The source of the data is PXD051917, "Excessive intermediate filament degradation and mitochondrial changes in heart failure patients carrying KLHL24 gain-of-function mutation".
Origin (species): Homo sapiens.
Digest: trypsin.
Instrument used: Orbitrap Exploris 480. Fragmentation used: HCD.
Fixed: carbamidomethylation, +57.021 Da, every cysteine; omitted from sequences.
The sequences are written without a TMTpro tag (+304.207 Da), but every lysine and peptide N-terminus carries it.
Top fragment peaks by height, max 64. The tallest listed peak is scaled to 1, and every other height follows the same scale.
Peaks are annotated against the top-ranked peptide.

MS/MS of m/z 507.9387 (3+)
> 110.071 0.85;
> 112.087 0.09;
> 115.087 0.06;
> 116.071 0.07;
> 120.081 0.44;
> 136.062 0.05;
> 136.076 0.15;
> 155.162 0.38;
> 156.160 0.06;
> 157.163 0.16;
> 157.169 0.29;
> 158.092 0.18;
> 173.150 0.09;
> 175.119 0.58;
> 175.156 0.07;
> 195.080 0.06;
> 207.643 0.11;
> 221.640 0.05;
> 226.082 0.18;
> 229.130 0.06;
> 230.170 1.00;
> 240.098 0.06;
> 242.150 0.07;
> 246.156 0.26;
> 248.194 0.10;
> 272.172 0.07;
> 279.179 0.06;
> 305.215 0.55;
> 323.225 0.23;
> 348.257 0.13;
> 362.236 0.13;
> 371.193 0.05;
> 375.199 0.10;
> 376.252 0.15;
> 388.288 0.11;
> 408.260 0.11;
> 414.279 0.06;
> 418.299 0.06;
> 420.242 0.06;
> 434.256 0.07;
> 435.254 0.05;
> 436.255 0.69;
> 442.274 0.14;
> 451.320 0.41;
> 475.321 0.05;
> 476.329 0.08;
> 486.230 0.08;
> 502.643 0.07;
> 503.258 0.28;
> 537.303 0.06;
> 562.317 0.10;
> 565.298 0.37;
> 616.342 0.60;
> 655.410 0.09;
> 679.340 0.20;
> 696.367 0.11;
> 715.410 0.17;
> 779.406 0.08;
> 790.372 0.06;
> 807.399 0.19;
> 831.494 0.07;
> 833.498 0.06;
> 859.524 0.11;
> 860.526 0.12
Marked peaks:
436.255	b1
616.342	y5
175.119	y1
305.215	cleaved tag
565.298	b2
503.258	y4
246.156	y2
679.340	b3
807.399	b4
158.092	y1-NH3
715.410	y6
408.260	a1
375.199	y3
112.087	R-NH3 immonium
779.406	a4
486.230	y4-NH3
537.303	a2
790.372	b4-NH3
229.130	y2-NH3
371.193	internal LQE
Top candidate: MENQVLQEAR
Conf.: near certain
Modifications: only the fixed ones
Chemical formula: C57[13C]7H109N17[15N]2O21S
Theoretical neutral mass: 1520.7942 Da
Precursor mass error: +0.1 ppm
Explained intensity: 41%
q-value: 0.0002
Source protein: Brefeldin A-inhibited guanine nucleotide-exchange protein 2 (ARFGEF2, Q9Y6D5)
Species: Homo sapiens
Precursor neutral mass: 1520.794 Da
Order not shown by the fragments: none